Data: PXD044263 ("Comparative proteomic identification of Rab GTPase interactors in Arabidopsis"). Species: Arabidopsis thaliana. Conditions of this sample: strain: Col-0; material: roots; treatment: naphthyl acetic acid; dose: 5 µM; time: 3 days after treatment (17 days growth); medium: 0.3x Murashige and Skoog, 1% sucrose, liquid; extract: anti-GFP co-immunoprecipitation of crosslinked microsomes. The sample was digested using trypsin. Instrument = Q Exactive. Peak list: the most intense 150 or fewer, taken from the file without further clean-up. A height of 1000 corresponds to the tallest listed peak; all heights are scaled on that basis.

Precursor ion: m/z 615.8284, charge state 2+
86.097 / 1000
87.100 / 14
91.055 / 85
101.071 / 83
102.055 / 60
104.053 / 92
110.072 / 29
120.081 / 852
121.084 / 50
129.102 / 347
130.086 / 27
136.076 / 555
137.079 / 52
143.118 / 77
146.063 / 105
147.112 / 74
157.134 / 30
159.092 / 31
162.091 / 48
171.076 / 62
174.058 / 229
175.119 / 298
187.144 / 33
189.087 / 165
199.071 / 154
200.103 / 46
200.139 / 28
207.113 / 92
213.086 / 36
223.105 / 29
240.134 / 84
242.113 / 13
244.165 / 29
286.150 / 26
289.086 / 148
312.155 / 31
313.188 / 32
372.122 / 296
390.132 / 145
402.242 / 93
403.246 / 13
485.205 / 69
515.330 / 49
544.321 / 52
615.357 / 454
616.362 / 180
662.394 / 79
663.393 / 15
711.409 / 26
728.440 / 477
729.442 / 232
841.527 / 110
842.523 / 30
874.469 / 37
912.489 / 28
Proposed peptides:
1. [+42.0106]-MDTLIAQLQR | very high, 99%
Elemental formula: C52H91N15O17S
Share of listed intensity explained: 46%
Protein: Histidine-containing phosphotransfer protein 3 (AHP3, Q9SAZ5)
Species: Arabidopsis thaliana
Observed mass: 1229.642 Da
Identified fragments: 86.10 (L/I immonium); 728.44 (y6+); 175.12 (y1+); 372.12 (b3-H2O+); 729.44 (y6+ 13C); 174.06 (b1+); 289.09 (b2+); 390.13 (b3+); 841.53 (y7+); 146.06 (a1+); 104.05 (M immonium); 101.07 (Q immonium); 485.21 (b4-H2O+); 544.32 (y4+); 200.10 (AQ internal); 313.19 (IAQ internal); 286.15 (y2-NH3+); 711.41 (y6-NH3+); 87.10 (L/I immonium 13C)